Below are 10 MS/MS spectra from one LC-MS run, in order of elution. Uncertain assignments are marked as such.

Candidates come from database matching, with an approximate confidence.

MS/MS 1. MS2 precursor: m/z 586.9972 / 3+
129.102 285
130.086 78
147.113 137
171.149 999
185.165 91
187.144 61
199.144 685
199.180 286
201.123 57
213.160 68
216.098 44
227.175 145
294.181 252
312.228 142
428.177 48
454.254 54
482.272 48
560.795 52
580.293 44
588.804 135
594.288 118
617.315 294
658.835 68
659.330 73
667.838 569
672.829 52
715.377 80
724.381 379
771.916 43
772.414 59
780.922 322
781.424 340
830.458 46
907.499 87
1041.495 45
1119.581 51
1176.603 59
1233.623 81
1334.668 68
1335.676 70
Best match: VVILTGGPDKK(cam)GNEFK (0.35) / VVILTGGPDK(cam)KGNEFK (0.35) / anything else (0.30)
Fragment assignments (first sequence):
- 129.10: y1-H2O+
- 130.09: y1-NH3+
- 147.11: y1+
- 171.15: a2+
- 185.17: internal VI-CO
- 199.14: b2+
- 199.18: internal IL-CO
- 213.16: internal VI
- 216.10: internal TGG
- 227.18: internal IL
- 294.18: y2+
- 312.23: b3+
- 454.25: y7++
- 580.29: y10-NH3++
- 588.80: y10++
- 594.29: y5+
- 617.32: y11++
- 658.84: y12-H2O++
- 659.33: y12-NH3++
- 667.84: y12++
- 715.38: y13-H2O++
- 724.38: y13++
- 771.92: y14-H2O++
- 772.41: y14-NH3++
- 780.92: y14++
- 781.42: y14++ isotope
- 830.46: y15++
- 907.50: y7+
- 1119.58: y9+
- 1176.60: y10+
- 1233.62: y11+
- 1334.67: y12+
- 1335.68: y12+ isotope

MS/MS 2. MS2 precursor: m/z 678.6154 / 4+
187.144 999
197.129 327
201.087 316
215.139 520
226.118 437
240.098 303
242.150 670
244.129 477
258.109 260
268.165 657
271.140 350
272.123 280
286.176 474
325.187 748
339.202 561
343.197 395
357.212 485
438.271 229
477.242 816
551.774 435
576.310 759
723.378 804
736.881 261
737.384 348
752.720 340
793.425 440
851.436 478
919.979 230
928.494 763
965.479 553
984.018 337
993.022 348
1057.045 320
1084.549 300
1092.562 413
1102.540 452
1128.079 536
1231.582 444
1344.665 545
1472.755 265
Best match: VAATIAAEQGNVIKLEHNQFVSTNR as its M+1 isotope (0.99)
Elemental formula: C117H192N36O38
Fragment assignments:
- 187.14: internal TI-CO
- 197.13: internal TI-H2O
- 201.09: internal AE
- 215.14: internal TI
- 226.12: internal AAT-H2O
- 240.10: internal EQ-H2O
- 242.15: b3+
- 244.13: internal AAT
- 258.11: internal EQ
- 268.17: internal ATI-H2O
- 271.14: internal GNV
- 272.12: internal AAE
- 286.18: internal ATI
- 325.19: b4-H2O+
- 343.20: b4+
- 357.21: internal AATI
- 438.27: b5-H2O+
- 477.24: y4+
- 551.77: y9++
- 576.31: y5+
- 723.38: y6+
- 736.88: y12++
- 737.38: y12++ isotope
- 793.43: y13++
- 851.44: y7+
- 919.98: y16-NH3++
- 928.49: y16++
- 965.48: y8+
- 1057.05: y18++
- 1092.56: y19++
- 1102.54: y9+
- 1128.08: y20++
- 1231.58: y10+
- 1344.67: y11+
- 1472.76: y12+

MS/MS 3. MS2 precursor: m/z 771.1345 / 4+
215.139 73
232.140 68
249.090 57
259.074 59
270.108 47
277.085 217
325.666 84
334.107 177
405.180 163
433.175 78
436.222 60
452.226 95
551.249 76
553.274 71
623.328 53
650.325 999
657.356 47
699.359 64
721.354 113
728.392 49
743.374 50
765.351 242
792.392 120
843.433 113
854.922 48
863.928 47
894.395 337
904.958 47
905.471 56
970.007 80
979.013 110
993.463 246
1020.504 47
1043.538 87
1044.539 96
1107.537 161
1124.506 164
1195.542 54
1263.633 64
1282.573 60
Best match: LREYHTENKNTVTVLSAMVEDPTGYGR as its M+1 isotope (0.99)
Elemental formula: C132H210N38O45S; Protein match: Bifunctional protein GlmU (glmU_2, C7G8C7); Taxon: Roseburia intestinalis
Fragment assignments:
- 232.14: y2+
- 325.67: y6++
- 452.23: y4+
- 553.27: y5+
- 650.33: y6+
- 699.36: b5+
- 743.37: b12++
- 765.35: y7+
- 843.43: b14++
- 894.40: y8+
- 970.01: b17-H2O++
- 979.01: b17++
- 993.46: y9+
- 1044.54: b18++
- 1124.51: y10+
- 1195.54: y11+
- 1282.57: y12+

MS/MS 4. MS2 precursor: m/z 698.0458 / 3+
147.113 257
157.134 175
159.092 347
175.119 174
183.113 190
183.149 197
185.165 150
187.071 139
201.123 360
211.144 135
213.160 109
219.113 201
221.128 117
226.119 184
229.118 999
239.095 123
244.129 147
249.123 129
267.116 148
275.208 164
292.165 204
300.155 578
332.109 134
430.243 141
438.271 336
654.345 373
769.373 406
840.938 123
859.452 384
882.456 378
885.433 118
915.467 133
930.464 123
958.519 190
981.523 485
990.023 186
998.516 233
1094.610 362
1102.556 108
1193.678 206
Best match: IDALN(deam)ENKVLVLDTDYKK (0.50) / IDALNEN(deam)KVLVLDTDYKK (0.45)
Protein match: Beta-lactoglobulin (LGB, P02754); Taxon: Bos taurus
Fragment assignments (first sequence):
- 147.11: y1+
- 185.17: internal VL-CO
- 187.07: internal DA
- 201.12: a2+
- 213.16: internal VL
- 229.12: b2+
- 275.21: y2+
- 292.17: internal YK
- 300.16: b3+
- 332.11: internal DTD
- 438.27: y3+
- 654.35: y5+
- 769.37: y6+
- 882.46: y7+
- 981.52: y8+
- 990.02: y17++
- 998.52: b9+
- 1094.61: y9+
- 1193.68: y10+

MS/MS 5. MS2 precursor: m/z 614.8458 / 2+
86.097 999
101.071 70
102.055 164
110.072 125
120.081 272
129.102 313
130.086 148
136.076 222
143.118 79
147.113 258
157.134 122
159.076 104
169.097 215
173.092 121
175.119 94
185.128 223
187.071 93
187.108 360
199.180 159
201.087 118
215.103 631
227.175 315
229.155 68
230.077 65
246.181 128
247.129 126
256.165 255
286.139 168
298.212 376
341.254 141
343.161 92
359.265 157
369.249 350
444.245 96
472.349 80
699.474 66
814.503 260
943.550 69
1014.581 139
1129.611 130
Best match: VDAEN(deam)NLLLVK (0.95)
Elemental formula: C54H93N13O19; Protein match: Large ribosomal subunit protein uL3 (rplC, C7GD05); Taxon: Roseburia intestinalis
Fragment assignments:
- 86.10: Imm-L/I
- 102.06: Imm-E
- 129.10: y1-H2O+
- 130.09: y1-NH3+
- 147.11: y1+
- 159.08: internal DA-CO
- 173.09: internal AE-CO
- 187.07: internal DA
- 187.11: a2+
- 199.18: internal LL-CO
- 201.09: internal AE
- 215.10: b2+
- 227.18: internal LL
- 229.16: y2-NH3+
- 230.08: internal N(deam)N
- 246.18: y2+
- 286.14: b3+
- 341.25: y3-H2O+
- 343.16: internal N(deam)NL
- 359.27: y3+
- 472.35: y4+
- 699.47: y6+
- 814.50: y7+
- 943.55: y8+
- 1014.58: y9+
- 1129.61: y10+

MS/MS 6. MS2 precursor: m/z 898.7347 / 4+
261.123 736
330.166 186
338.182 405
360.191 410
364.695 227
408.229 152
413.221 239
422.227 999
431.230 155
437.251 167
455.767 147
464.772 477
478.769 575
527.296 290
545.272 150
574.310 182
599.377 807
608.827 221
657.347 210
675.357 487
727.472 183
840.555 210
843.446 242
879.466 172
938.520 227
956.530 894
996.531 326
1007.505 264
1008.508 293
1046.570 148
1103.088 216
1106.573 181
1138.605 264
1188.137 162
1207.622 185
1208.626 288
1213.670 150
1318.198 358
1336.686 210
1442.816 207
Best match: HVTVHTPAIPYVANVTADYVTKEEDIKPLLEK as its M+1 isotope (0.99)
Elemental formula: C164H260N40O50; Protein match: Malonyl CoA-acyl carrier protein transacylase (fabD, A0AAQ2U903); Taxon: Roseburia intestinalis
Fragment assignments:
- 261.12: internal PY
- 338.18: b3+
- 360.19: internal PYV
- 413.22: b8-H2O++
- 422.23: b8++
- 431.23: internal PYVA
- 437.25: b4+
- 478.77: b9++
- 527.30: b10++
- 545.27: internal PYVAN
- 574.31: b5+
- 599.38: y5+
- 608.83: b11++
- 657.35: b6-H2O+
- 675.36: b6+
- 727.47: y6+
- 840.56: y7+
- 843.45: b8+
- 938.52: b9-H2O+
- 956.53: b9+
- 996.53: y17++
- 1103.09: y19++
- 1138.61: y20++
- 1188.14: y21++
- 1213.67: y10+
- 1318.20: y23++
- 1442.82: y12+

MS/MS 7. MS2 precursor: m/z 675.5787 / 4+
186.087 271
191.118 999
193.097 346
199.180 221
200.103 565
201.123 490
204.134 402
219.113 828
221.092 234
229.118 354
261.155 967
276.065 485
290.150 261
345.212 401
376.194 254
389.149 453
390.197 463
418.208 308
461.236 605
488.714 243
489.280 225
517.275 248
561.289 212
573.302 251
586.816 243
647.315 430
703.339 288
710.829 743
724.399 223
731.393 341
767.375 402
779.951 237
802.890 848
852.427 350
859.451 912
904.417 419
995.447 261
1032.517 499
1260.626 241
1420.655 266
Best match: AFAQVEGYEVALC(cam)DIKQEWAEGGK as its M+1 isotope (0.99)
Elemental formula: C120H180N30O39S
Fragment assignments:
- 191.12: a2+
- 193.10: internal GY-CO
- 200.10: internal AQ
- 201.12: internal VE-CO
- 204.13: y2+
- 219.11: b2+
- 221.09: internal GY
- 229.12: internal VE
- 261.16: y3+
- 276.07: internal C(cam)D
- 290.15: b3+
- 389.15: internal LC(cam)D
- 390.20: y4+
- 418.21: b4+
- 461.24: y5+
- 489.28: a5+
- 517.28: b5+
- 573.30: y10++
- 647.32: y6+
- 703.34: b7+
- 710.83: y12++
- 767.38: y13++
- 802.89: y14++
- 852.43: y15++
- 904.42: y8+
- 995.45: b9+
- 1032.52: y9+
- 1260.63: y11+
- 1420.66: y12+

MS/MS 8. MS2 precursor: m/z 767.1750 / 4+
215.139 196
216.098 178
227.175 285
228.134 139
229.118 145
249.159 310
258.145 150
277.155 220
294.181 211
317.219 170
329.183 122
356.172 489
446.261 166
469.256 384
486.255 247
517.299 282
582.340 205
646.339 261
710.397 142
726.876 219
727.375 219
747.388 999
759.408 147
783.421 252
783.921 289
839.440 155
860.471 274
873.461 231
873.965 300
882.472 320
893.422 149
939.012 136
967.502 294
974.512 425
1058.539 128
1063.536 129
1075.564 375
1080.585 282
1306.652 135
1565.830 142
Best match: FAHLLQEGAIKEDIPTLLTNLTEAEAVK as its M+1 isotope (0.99)
Elemental formula: C138H226N34O44
Fragment assignments:
- 215.14: internal TL
- 216.10: internal TN
- 227.18: internal LL
- 228.13: internal NL
- 229.12: internal DI
- 258.15: internal KE
- 317.22: y3+
- 329.18: internal LTN
- 356.17: b3+
- 446.26: y4+
- 469.26: b4+
- 486.26: internal IKED
- 517.30: y5+
- 582.34: b5+
- 646.34: y6+
- 710.40: b6+
- 726.88: b13++
- 727.38: b13++ isotope
- 747.39: y7+
- 783.42: b14++
- 783.92: b14++ isotope
- 839.44: b7+
- 860.47: y8+
- 873.46: b16-H2O++
- 873.97: b16-NH3++
- 882.47: b16++
- 939.01: b17++
- 967.50: b9+
- 974.51: y9+
- 1058.54: y10-NH3+
- 1075.56: y10+
- 1080.59: b10+
- 1565.83: b14+

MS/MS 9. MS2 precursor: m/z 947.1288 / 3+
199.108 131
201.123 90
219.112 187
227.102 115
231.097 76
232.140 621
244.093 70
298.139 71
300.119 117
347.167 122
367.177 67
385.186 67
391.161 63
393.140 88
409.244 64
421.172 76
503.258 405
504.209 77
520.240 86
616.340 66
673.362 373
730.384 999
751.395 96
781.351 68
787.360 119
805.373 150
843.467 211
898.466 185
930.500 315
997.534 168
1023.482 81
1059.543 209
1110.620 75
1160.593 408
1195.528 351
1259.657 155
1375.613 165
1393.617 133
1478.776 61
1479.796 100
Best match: TPEYNSIFAGDPTWVTESIGGIGVDGR as its M+1 isotope (0.99)
Elemental formula: C126H188N32O43; Protein match: Formate acetyltransferase (pflB, C7G8N9); Taxon: Roseburia intestinalis
Fragment assignments:
- 199.11: b2+
- 201.12: internal SI
- 219.11: internal FA
- 227.10: internal PE
- 231.10: internal TE
- 232.14: y2+
- 244.09: internal AGD
- 347.17: y3+
- 367.18: internal PTW-H2O
- 385.19: internal PTW
- 391.16: internal FAGD
- 503.26: y5+
- 504.21: internal PEYN
- 616.34: y6+
- 673.36: y7+
- 730.38: y8+
- 787.36: b7-H2O+
- 805.37: b7+
- 843.47: y9+
- 930.50: y10+
- 1023.48: b9+
- 1059.54: y11+
- 1160.59: y12+
- 1195.53: b11+
- 1259.66: y13+
- 1375.61: b13-H2O+
- 1393.62: b13+

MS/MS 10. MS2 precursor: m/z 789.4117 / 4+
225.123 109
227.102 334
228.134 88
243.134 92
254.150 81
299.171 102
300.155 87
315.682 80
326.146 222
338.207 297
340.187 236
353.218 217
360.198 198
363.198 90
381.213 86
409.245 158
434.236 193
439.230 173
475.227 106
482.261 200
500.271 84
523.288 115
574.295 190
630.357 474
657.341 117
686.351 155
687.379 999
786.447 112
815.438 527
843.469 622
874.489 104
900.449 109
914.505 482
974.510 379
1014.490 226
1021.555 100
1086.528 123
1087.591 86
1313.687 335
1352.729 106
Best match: ELGVTPMATWVAGALGGVEPEIMGVGPVASTR as its M+2 isotope (0.90)
Elemental formula: C139H226N36O43S2
Fragment assignments:
- 225.12: b2-H2O+
- 227.10: internal EP
- 228.13: internal VAG
- 243.13: b2+
- 254.15: internal VGP
- 299.17: internal VAGA
- 300.16: b3+
- 315.68: y6++
- 340.19: internal PEI
- 353.22: internal VGPV
- 363.20: y3+
- 381.21: b4-H2O+
- 434.24: y4+
- 482.26: b5-H2O+
- 500.27: b5+
- 630.36: y6+
- 657.34: y13++
- 687.38: y7+
- 786.45: y8+
- 843.47: y9+
- 900.45: b9+
- 974.51: y10+
- 1086.53: b10+
- 1087.59: y11+
- 1313.69: y13+

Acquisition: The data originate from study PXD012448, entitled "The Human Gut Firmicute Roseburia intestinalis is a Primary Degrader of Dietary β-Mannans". Source species: Roseburia intestinalis L1-82. Sample details: strain: L1-82; genome: PRJNA30005; medium: YCFA with 0.5% acetylated galactoglucomannan; time: mid-exponential phase. Enzyme used for proteolysis: trypsin. Precursors were fragmented using HCD; instrument: Q Exactive.